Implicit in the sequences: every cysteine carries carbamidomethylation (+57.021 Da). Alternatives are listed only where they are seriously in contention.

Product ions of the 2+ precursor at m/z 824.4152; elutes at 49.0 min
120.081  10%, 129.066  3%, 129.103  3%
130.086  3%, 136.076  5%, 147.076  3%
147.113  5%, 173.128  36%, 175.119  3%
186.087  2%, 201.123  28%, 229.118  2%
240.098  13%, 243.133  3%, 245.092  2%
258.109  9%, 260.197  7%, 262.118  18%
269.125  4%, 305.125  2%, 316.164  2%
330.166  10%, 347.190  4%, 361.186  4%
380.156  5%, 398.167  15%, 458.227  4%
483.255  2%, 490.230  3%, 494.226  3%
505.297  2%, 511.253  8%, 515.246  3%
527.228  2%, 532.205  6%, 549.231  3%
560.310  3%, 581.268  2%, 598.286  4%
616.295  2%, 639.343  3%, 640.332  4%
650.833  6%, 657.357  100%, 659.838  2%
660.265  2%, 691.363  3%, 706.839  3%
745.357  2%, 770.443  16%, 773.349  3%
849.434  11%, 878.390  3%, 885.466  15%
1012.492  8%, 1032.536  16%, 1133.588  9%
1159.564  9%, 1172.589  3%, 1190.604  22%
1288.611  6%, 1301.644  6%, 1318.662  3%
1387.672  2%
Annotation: 147.113 is y1 +K, 260.197 is y2 +I, 560.310 is y5 +GNE, 657.357 is y6 +P, 770.443 is y7 +I, 885.466 is y8 +D, 1032.536 is y9 +F, 1133.588 is y10 +T, 1190.604 is y11 +G, 1318.662 is y12 +Q, 659.838 is y12^2, 201.123 is b2 +SL, 330.166 is b3 +E, 458.227 is b4 +Q, 515.246 is b5 +G, 616.295 is b6 +T, 878.390 is b8 +FD, 129.103 is y1-H2O, 130.086 is y1-NH3, 639.343 is y6-H2O, 640.332 is y6-NH3, 1172.589 is y11-H2O, 1301.644 is y12-NH3, 650.833 is y12-H2O^2, 598.286 is b6-H2O, 745.357 is b7-H2O, 173.128 is a2, 186.087 is QG internal, 229.118 is DI internal, 240.098 is EQ-H2O internal, 243.133 is LE internal, 258.109 is EQ internal, 269.125 is PGN internal, 398.167 is PGNE internal, 511.253 is PGNEI internal, 120.081 is Imm-F
Call: SLEQGTFDIPGNEIK (near certain)
Modified residues: none | Calculated mass: 1646.8152 Da | Matched intensity: 76% | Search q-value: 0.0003 | Organism: Psylliodes chrysocephalus
Looks chimeric with: FNVEFYGTGETGSIK [z=2] - 262.118 is b2, 361.186 is b3, 490.230 is b4, 505.297 is y5, 691.363 is y7, 849.434 is y9, 1012.492 is y10, 1159.564 is y11, 1288.611 is y12, 1387.672 is y13

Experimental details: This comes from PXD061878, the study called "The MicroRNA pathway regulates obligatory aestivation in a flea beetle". The origin of the sample is Psylliodes chrysocephalus. Sample details: material: whole body, adult females (pool of 4). Digest: trypsin. Run on Q Exactive, fragmented with HCD.